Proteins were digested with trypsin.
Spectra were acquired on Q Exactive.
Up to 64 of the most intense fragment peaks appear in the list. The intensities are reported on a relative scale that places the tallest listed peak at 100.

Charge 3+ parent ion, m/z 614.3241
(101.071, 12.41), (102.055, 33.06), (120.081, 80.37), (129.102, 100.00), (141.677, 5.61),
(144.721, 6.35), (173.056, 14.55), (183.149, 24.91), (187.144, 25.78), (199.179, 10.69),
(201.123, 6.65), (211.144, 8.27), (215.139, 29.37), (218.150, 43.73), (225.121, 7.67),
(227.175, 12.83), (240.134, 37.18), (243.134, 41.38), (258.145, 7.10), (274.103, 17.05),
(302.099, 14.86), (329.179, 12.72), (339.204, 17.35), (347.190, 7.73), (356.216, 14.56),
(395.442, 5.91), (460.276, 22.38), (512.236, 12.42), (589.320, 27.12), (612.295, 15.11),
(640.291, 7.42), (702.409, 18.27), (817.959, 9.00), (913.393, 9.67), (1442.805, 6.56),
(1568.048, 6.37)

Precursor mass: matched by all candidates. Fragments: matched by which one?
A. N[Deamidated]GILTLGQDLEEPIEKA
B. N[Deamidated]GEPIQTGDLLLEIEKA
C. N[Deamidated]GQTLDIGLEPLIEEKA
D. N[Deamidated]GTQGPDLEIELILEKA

Best fit: B
b and y ion matches: 4 for A, 11 for B, 5 for C and 6 for D.

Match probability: 0.98
Ion assignments:
- imm(Q), 101.071
- imm(E), 102.055
- b2+, 173.056
- y2-NH3+, 201.123
- y2+, 218.150
- a3+, 274.103
- b3+, 302.099
- y3-H2O+, 329.179
- int PIQ, 339.204
- y3+, 347.190
- int LLE, 356.216
- y4+, 460.276
- b5+, 512.236
- y5+, 589.320
- a6+, 612.295
- b6+, 640.291
- y6+, 702.409
- b9+, 913.393
- y13+, 1442.805